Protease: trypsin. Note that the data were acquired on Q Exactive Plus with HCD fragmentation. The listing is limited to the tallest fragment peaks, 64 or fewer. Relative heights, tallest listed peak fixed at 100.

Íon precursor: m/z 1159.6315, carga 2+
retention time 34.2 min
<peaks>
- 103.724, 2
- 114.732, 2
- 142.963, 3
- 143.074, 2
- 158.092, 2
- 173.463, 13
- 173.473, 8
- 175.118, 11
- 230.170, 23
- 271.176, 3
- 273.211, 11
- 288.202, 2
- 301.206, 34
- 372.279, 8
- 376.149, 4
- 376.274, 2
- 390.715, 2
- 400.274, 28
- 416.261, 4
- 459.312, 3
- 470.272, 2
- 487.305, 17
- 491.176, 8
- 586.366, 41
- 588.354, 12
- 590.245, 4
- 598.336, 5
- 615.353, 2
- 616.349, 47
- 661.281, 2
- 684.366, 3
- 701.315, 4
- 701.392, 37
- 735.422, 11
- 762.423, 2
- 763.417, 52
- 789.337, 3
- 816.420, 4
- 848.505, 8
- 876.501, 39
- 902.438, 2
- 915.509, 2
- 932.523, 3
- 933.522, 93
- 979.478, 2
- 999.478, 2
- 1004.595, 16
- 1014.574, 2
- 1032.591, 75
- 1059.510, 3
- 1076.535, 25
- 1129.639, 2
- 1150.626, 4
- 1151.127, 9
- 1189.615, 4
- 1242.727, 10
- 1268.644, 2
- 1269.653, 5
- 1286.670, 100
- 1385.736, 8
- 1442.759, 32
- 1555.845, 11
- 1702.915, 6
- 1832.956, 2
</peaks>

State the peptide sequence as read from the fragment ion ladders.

The precursor's neutral mass is 2317.248 Da, given m/z 1159.6315 and charge 2+.

y series | from C-terminus | start H2O + H+ (19.018):
y1 175.118: +156.100 = R
y2 288.202: +113.084 = L/I
y3 416.261: +128.059 = Q
y5 586.366: +170.105 = a gap (could be A + V, or G + L/I, in either order)
y6 701.392: +115.026 = D
y7 816.420: +115.028 = D
y8 979.478: +163.058 = Y
y9 1076.535: +97.057 = P
y10 1189.615: +113.080 = L/I
y11 1286.670: +97.055 = P
y12 1385.736: +99.066 = V
y13 1442.759: +57.023 = G
y14 1555.845: +113.086 = L/I
y15 1702.915: +147.070 = F
What is left from the last y ion to MH+: 615.34 = an open gap

b series, read from the N-terminus, starting from a proton (1.007):
b1 301.206: +300.199 = A with the terminal +229.16
b2 400.274: +99.068 = V
b3 487.305: +87.031 = S
b4 616.349: +129.044 = E
b5 763.417: +147.068 = F
b6 876.501: +113.084 = L/I
b7 933.522: +57.021 = G
b8 1032.591: +99.069 = V
b9 1129.639: +97.048 = P
b10 1242.727: +113.088 = L/I

Putting the steps together: (+229.16)-AVSEFLGVPLPYDD[gap 170.105]QLR. This is not a full sequence. Read L as L or I.

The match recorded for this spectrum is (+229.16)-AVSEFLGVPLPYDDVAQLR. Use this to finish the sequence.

170.105 Da is VA, whose residues add up to 170.106.
Calculated mass 2317.252 Da; observed 2317.248 Da.

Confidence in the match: 99%
Ions assigned: 158.092 y1-17; 175.118 y1; 230.170 tag ion; 271.176 y2-17; 273.211 a1; 288.202 y2; 301.206 b1; 372.279 a2; 376.149 internal PYD; 400.274 b2; 416.261 y3; 459.312 a3; 470.272 y4-17; 487.305 b3; 491.176 internal PYDD; 586.366 y5; 588.354 a4; 590.245 internal PYDDV; 598.336 b4-18; 616.349 b4; 661.281 internal PYDDVA; 684.366 y6-17; 701.315 internal PLPYDD; 701.392 y6; 735.422 a5; 763.417 b5; 816.420 y7; 848.505 a6; 876.501 b6; 915.509 b7-18; 933.522 b7; 979.478 y8; 1004.595 a8; 1014.574 b8-18; 1032.591 b8; 1059.510 y9-17; 1076.535 y9; 1129.639 b9; 1150.626 precursor-18(2+); 1151.127 precursor-17(2+); 1189.615 y10; 1242.727 b10; 1269.653 y11-17; 1286.670 y11; 1385.736 y12; 1442.759 y13; 1555.845 y14; 1702.915 y15